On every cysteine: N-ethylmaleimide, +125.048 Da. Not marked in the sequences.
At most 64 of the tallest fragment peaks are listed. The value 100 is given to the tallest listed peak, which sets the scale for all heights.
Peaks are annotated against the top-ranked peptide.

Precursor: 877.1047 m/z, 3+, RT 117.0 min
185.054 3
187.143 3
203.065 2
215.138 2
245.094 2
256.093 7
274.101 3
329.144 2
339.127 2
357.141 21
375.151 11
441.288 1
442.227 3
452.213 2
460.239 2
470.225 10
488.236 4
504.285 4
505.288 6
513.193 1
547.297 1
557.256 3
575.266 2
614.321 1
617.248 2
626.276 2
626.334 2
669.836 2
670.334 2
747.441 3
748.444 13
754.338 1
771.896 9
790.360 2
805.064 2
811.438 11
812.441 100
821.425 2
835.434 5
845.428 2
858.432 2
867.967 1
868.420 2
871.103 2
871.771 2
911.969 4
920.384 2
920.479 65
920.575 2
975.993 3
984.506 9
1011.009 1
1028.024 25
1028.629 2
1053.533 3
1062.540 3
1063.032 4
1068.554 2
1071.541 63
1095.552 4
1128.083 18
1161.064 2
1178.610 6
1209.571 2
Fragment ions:
920.48 → y15 2+
1071.54 → y18 2+
1028.02 → y17 2+
357.14 → b4-H2O
1128.08 → y19 2+
375.15 → b4
470.23 → b5-H2O
771.90 → y12 2+
984.51 → y16 2+
256.09 → b3-H2O
1178.61 → y20 2+
1063.03 → y18-NH3 2+
911.97 → y15-NH3 2+
1095.55 → y9
488.24 → b5
975.99 → y16-NH3 2+
274.10 → b3
187.14 → internal TI-CO
1062.54 → y18-H2O 2+
557.26 → b6-H2O
185.05 → b2-H2O
442.23 → y7-H2O 2+
626.33 → y10 2+
821.43 → y13 2+
575.27 → b6
203.07 → b2
452.21 → internal PEPQ
790.36 → b8
871.10 → precursor-H2O 3+
215.14 → internal TI
460.24 → a5
547.30 → y4
Top hit: N[Deamidated]SATISSQPTVYQRPPEPQPQFR, probability 0.99
Modified residues: deamidation on N1
Monoisotopic mass: 2628.2932 Da
Precursor mass error: -0.4 ppm
Explained intensity: 62%
Protein: BcDNA.LD23634 (BcDNA.LD23634, Q9V3Y5)
Species: Drosophila melanogaster

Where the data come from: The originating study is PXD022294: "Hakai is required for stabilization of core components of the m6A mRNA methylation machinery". The material is from Drosophila melanogaster. Experimental condition: strain: S2R+; material: cells; genotype: control knockdown (lacZ dsRNA). Proteins were cut into peptides with trypsin. The instrument was Q Exactive Plus, and the fragmentation method was HCD.